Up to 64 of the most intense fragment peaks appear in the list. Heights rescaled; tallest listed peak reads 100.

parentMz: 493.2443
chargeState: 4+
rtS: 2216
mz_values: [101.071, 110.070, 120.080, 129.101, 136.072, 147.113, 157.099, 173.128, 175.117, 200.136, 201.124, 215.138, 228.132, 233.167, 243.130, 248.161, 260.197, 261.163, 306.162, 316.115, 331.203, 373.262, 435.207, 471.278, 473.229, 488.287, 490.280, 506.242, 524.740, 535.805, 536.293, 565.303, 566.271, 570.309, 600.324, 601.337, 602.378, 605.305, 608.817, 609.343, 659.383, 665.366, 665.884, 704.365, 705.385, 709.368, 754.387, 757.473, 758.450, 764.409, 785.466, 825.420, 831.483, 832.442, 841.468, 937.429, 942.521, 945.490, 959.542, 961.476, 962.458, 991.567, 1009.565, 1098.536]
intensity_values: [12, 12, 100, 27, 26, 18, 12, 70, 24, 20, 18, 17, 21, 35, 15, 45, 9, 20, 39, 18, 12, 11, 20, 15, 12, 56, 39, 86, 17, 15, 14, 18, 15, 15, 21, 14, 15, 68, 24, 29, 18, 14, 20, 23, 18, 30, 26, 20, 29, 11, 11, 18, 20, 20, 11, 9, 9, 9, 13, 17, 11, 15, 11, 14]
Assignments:
* 175.117 = y1
* 306.162 = y2
* 435.207 = y3
* 506.242 = y4
* 605.305 = y5
* 704.365 = y6
* 832.442 = y7
* 961.476 = y8
* 1098.536 = y9
* 201.124 = b2
* 754.387 = y13-18^2
* 173.128 = a2
* 316.115 = internal DEA
* 101.071 = imm. Q
* 110.070 = imm. H
Assignment: SLEDEAKVHEQVVAEMR
Match probability: 99%
PTMs: none
Chemical formula: C82H136N24O30S
Theoretical neutral mass: 1968.9575 Da
Mass error: -4.8 ppm
Cleavages seen: 10 of 16
Residues whose order the peaks leave open: S1-L2, E3-V8

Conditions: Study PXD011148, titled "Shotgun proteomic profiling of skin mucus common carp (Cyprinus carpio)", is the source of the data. The material is from Cyprinus carpio. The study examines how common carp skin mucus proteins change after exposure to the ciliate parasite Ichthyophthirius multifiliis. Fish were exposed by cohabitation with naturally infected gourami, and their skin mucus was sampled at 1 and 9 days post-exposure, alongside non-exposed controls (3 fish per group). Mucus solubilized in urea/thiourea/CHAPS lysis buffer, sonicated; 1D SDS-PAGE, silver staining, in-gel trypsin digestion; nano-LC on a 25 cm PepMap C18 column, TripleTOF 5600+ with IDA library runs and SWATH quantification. Conditions of this sample: material: skin mucus; treatment: Ichthyophthirius multifiliis exposure by cohabitation; time: 9 days post-exposure; group: exposed 9 days. Digested with trypsin. For these measurements the instrument was TripleTOF 5600.